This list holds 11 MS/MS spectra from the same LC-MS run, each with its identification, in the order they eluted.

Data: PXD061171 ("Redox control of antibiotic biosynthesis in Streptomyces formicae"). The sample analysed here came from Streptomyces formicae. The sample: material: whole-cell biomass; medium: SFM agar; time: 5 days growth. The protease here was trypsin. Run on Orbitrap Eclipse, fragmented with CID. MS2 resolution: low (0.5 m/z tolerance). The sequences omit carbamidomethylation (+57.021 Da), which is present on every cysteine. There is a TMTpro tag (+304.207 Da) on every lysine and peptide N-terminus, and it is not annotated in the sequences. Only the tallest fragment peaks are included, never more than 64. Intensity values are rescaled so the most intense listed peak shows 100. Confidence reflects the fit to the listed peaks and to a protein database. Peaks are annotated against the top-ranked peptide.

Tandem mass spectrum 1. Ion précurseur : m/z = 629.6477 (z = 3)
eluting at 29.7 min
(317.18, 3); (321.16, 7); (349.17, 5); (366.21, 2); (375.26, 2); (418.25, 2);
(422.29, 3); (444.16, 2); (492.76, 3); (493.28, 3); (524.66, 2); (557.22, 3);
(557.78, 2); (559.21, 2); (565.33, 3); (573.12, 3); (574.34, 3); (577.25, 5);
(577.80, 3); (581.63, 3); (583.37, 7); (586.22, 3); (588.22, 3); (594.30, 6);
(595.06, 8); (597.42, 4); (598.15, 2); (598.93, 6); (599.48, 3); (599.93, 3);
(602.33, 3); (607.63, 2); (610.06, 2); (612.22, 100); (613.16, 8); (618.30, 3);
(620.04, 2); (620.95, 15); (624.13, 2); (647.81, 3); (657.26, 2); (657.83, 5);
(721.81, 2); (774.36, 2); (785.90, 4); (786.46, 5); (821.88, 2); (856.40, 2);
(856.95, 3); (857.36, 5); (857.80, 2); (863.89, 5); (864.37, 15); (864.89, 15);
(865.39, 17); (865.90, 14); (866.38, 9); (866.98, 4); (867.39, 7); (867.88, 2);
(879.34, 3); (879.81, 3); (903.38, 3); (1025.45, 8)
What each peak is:
y3	317.18
y7	774.36
y8	903.38
Proposed peptide: AHAERDEAEQEAAR, 90%
Modifications: only the fixed ones | Calculated mass: 1885.9203 Da

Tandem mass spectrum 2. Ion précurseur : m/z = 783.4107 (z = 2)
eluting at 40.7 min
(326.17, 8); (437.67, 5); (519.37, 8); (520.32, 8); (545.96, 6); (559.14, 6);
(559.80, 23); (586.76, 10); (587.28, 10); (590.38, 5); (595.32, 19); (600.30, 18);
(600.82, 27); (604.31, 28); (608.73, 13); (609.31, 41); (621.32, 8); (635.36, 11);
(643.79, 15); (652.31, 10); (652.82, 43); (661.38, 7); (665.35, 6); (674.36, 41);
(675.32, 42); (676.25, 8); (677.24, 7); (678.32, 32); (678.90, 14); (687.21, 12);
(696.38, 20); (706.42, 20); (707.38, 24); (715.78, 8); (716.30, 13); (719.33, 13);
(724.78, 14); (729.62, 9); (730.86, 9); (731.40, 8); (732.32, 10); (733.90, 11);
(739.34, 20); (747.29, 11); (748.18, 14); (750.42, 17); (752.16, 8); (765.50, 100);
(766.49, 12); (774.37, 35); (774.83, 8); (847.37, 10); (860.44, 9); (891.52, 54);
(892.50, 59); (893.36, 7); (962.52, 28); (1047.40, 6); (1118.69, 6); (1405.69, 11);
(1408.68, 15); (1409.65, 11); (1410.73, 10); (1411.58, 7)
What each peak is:
y5	604.31
y6	719.33
y10	1047.40
b2	519.37
b3	590.38
b4	661.38
b5	732.32
b6	847.37
b7	962.52
y5-NH3	587.28
parent-H2O++	774.37
Proposed peptide: TIAAADDQEATR, 90%
Modifications: only the fixed ones | Calculated mass: 1564.8018 Da

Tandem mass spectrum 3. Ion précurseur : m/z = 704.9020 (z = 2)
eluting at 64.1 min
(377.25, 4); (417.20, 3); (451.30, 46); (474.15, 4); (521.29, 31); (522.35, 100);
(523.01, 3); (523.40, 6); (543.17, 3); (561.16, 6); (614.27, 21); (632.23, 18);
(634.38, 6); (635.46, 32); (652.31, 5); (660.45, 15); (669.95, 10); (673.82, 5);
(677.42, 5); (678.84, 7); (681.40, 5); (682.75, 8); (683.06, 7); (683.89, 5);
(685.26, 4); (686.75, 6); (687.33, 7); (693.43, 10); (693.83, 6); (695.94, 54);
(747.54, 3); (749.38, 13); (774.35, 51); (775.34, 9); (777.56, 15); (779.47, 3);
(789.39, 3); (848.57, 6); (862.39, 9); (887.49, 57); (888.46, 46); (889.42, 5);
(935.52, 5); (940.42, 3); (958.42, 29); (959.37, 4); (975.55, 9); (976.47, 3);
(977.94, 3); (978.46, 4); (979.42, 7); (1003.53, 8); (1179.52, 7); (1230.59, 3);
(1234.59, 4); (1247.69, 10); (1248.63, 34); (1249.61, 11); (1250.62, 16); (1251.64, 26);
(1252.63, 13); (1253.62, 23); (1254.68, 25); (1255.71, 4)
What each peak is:
y3	377.25
y6	660.45
y7	789.39
y8	888.46
y9	1003.53
b2	521.29
b4	749.38
b5	862.39
b6	975.55
b9	1234.59
y4-NH3	417.20
parent-H2O++	695.94
y8 iso1	889.42
b6 iso1	976.47
Proposed peptide: TDVELLGTTR, 99%
Modifications: only the fixed ones | Calculated mass: 1407.7894 Da

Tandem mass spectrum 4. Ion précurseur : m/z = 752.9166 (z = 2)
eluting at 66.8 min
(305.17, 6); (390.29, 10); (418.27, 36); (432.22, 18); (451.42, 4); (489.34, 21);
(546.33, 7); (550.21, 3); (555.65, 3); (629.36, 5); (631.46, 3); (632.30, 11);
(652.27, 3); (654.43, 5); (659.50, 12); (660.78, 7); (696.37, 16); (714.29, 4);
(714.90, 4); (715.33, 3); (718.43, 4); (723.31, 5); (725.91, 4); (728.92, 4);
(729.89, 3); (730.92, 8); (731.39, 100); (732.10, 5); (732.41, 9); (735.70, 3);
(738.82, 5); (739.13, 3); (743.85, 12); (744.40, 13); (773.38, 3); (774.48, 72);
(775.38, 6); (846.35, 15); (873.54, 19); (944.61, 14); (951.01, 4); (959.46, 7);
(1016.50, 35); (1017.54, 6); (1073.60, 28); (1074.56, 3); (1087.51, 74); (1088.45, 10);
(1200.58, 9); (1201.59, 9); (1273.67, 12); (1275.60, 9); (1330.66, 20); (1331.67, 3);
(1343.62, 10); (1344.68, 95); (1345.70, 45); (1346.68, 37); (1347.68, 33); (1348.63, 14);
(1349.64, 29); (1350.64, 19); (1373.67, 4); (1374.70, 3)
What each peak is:
y3	432.22
y5	632.30
y6	731.39
y7	846.35
y8	959.46
y9	1016.50
y10	1087.51
b1	418.27
b2	489.34
b3	546.33
b4	659.50
b5	774.48
b6	873.54
b7	944.61
b8	1073.60
b9	1201.59
b10	1330.66
y6-NH3	714.29
a1	390.29
a4	631.46
parent-H2O++	743.85
b5 iso1	775.38
y9 iso1	1017.54
b8 iso1	1074.56
y10 iso1	1088.45
b10 iso1	1331.67
Proposed peptide: LAGLDVAEQER, 99%
Modifications: only the fixed ones | Calculated mass: 1503.8218 Da

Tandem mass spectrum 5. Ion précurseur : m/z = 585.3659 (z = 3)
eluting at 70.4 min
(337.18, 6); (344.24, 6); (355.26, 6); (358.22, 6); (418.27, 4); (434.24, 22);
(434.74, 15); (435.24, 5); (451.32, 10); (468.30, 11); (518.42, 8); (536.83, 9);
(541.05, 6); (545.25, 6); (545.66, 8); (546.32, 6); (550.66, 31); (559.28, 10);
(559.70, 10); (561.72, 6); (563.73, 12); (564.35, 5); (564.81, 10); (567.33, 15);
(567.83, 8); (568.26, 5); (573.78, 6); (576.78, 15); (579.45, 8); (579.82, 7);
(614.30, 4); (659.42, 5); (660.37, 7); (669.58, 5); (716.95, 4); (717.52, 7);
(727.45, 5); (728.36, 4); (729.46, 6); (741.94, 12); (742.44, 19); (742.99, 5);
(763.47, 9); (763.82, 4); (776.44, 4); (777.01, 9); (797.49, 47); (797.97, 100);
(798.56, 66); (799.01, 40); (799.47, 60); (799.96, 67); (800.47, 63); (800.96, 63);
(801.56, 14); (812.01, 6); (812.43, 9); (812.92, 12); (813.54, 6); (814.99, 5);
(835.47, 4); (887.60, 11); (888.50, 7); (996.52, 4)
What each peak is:
y4++	434.24
y5	996.52
b1	418.27
b2	546.32
b3	659.42
b5	887.60
b7++	742.44
a2	518.42
b5 iso1	888.50
Proposed peptide: IQLVEYKPR, 90%
Modifications: only the fixed ones | Calculated mass: 1753.0747 Da

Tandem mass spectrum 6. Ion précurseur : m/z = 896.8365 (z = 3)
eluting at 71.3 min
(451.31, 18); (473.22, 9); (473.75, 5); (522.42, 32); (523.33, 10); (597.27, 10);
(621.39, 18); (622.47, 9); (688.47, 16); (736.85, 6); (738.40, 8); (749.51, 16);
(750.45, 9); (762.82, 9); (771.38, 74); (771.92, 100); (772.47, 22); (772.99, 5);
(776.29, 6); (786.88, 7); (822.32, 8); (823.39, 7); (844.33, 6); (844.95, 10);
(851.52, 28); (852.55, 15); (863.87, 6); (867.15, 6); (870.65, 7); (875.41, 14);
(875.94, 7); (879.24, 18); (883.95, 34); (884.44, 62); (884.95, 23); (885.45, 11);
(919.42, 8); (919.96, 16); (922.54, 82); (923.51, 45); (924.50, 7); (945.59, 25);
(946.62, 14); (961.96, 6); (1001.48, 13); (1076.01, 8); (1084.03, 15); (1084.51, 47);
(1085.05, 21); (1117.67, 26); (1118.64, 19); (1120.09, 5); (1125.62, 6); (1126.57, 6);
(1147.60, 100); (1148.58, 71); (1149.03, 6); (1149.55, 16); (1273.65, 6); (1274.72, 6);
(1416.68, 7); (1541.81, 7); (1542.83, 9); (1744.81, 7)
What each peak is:
y1	451.31
y2	522.42
y3	621.39
y4	749.51
y6	945.59
y6++	473.22
y8	1117.67
y13	1541.81
y13++	771.92
y15++	884.44
y16++	919.96
b5	688.47
b6	851.52
b7	922.54
b9	1147.60
b13++	736.85
b20++	1084.51
y17++ or b8-H2O	1001.48
y2 iso1	523.33
y3 iso1	622.47
y4 iso1	750.45
b6 iso1	852.55
b7 iso1	923.51
y6 iso1	946.62
y8 iso1	1118.64
b9 iso1	1148.58
Proposed peptide: AGVGVYAPQPGNGVGDPVQVAK, 99%
Modifications: only the fixed ones | Calculated mass: 2687.4892 Da

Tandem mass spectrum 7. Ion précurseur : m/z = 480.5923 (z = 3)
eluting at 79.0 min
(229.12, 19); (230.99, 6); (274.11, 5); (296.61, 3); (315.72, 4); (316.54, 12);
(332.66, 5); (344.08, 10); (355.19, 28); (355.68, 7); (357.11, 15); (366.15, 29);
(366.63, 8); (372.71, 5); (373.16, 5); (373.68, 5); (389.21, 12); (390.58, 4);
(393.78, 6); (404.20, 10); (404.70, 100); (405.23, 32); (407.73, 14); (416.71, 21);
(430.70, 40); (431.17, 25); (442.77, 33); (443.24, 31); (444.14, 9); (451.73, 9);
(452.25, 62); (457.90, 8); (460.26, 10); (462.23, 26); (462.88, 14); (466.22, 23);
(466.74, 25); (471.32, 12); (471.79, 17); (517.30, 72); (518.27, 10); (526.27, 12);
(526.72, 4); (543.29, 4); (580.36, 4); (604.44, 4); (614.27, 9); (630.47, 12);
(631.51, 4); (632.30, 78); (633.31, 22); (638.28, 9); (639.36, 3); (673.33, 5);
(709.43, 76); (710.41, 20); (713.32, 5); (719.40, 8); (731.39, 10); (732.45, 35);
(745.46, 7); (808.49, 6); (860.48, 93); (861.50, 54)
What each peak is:
y2	274.11
y3	389.21
y4	460.26
y5	517.30
y6	632.30
y6++	316.54
y7	731.39
y7++	366.15
b1	452.25
b2	638.28
b3	709.43
b4	808.49
b5++	462.23
b7++	526.27
y7-H2O	713.32
y5 iso1	518.27
b2 iso1	639.36
b3 iso1	710.41
Proposed peptide: FWAVDGADVR, 99%
Modifications: only the fixed ones | Calculated mass: 1438.7530 Da

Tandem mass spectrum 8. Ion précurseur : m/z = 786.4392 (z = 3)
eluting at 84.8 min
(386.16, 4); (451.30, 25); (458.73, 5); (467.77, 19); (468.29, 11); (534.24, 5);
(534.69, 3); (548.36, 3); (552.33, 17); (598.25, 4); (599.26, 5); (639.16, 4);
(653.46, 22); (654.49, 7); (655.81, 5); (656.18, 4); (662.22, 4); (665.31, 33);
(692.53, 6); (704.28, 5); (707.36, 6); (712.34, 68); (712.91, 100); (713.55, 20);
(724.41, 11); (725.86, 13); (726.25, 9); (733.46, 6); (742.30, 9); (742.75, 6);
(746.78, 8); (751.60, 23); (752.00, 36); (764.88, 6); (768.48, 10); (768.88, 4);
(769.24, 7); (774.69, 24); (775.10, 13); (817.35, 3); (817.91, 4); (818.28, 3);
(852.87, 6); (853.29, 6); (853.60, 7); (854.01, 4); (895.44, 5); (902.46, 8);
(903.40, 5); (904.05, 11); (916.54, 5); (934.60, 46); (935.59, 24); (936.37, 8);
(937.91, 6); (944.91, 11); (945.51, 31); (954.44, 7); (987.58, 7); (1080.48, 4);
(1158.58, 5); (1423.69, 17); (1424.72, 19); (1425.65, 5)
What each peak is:
y1	451.30
y2	552.33
y3	653.46
y4	724.41
y6	934.60
y6++	467.77
b9++	655.81
b10	1423.69
b10++	712.34
b13++	852.87
y6-H2O	916.54
b11-H2O++	752.00
b15-H2O++	944.91
y3 iso1	654.49
y6 iso1	935.59
Proposed peptide: AIAFCEAENLPIATTK, 90%
Modifications: only the fixed ones | Calculated mass: 2356.2958 Da

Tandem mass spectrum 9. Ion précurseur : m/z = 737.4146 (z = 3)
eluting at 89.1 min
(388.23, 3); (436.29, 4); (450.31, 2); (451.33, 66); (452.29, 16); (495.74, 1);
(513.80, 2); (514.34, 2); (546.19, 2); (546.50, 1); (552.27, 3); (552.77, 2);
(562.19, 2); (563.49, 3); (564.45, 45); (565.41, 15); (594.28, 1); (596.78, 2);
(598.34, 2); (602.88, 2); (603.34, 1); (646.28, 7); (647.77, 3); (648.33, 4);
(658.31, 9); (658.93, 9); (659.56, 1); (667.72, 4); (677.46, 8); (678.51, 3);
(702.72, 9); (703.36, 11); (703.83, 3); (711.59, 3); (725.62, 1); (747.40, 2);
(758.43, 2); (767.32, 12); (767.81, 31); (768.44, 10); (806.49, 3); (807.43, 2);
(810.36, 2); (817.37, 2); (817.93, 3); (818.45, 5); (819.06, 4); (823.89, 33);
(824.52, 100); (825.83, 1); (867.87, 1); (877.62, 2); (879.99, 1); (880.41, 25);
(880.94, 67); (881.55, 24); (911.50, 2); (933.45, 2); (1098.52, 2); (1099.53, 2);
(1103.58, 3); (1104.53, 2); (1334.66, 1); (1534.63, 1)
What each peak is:
y1	451.33
y2	564.45
y3	677.46
y4	806.49
y5	877.62
b1	436.29
b3	648.33
b4	747.40
b6	933.45
b8	1103.58
b8++	552.27
b11++	702.72
b12++	767.81
b13++	823.89
b14++	880.94
b10-H2O++	658.31
y1 iso1	452.29
y2 iso1	565.41
y3 iso1	678.51
y4 iso1	807.43
b8 iso1	1104.53
Proposed peptide: MPDVGEGLTEAEILK, 99%
Modifications: only the fixed ones | Calculated mass: 2209.2161 Da

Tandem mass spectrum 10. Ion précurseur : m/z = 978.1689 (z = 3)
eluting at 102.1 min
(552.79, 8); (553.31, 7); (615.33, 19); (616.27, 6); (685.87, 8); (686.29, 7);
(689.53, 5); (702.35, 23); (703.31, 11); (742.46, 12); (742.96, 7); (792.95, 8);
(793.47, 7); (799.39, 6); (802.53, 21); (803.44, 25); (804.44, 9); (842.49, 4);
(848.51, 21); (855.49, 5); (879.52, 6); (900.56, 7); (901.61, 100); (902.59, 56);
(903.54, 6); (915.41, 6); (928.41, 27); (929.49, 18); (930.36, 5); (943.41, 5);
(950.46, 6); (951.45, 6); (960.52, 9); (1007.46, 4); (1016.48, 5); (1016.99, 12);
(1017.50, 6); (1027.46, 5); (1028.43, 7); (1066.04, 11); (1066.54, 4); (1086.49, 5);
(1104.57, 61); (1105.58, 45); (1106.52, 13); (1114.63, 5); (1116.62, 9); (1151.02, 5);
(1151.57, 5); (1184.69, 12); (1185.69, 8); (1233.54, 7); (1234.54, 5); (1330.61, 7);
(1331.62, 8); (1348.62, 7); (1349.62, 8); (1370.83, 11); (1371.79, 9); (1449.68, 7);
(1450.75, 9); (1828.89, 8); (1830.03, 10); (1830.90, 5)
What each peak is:
y5	615.33
y6	702.35
y7	803.44
y8	950.46
y10	1104.57
y10++	552.79
y11	1233.54
y12	1348.62
y13	1449.68
y18++	1016.48
b4	689.53
b5	802.53
b6	901.61
b9	1184.69
b10	1370.83
b11++	742.46
b12++	792.95
b14	1828.89
y10-H2O	1086.49
y12-NH3	1331.62
y19++ or b17++	1066.04
y5 iso1	616.27
y6 iso1	703.31
y7 iso1	804.44
b6 iso1	902.59
y10 iso1	1105.58
b9 iso1	1185.69
y11 iso1	1234.54
b10 iso1	1371.79
b14 iso1	1830.03
Proposed peptide: EIAALVPDAWLTDEPGFTSPDEVR, 99%
Modifications: only the fixed ones | Calculated mass: 2931.4827 Da

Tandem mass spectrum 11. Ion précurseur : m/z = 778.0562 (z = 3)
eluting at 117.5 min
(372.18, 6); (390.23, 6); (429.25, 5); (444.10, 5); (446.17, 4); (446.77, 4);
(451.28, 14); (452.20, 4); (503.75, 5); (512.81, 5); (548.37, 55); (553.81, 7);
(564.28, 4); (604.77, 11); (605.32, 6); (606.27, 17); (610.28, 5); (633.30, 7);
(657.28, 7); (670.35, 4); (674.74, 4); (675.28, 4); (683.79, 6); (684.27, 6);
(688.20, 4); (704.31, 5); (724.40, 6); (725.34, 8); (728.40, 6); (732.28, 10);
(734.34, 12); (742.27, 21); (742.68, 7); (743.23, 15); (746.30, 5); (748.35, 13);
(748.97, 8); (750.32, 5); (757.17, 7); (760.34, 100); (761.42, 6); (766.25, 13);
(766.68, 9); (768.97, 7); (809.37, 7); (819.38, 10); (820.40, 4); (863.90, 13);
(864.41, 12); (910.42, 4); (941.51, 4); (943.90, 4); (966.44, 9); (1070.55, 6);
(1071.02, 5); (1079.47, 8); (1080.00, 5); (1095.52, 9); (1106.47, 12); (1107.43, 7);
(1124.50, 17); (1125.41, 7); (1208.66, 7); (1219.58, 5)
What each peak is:
y4	446.17
y5	606.27
y7	819.38
y8	966.44
y10	1124.50
b4	809.37
b5	910.42
b7	1095.52
b7++	548.37
b8	1208.66
b9++	633.30
b13++	863.90
b17++	1079.47
y4-NH3	429.25
y10-H2O	1106.47
y11-H2O	1219.58
b11-H2O++	748.35
a1	390.23
y7 iso1	820.40
y10-H2O iso1	1107.43
y10 iso1	1125.41
Proposed peptide: LDFETNALGTFNVCEAAR, 90%
Modifications: only the fixed ones | Calculated mass: 2331.1490 Da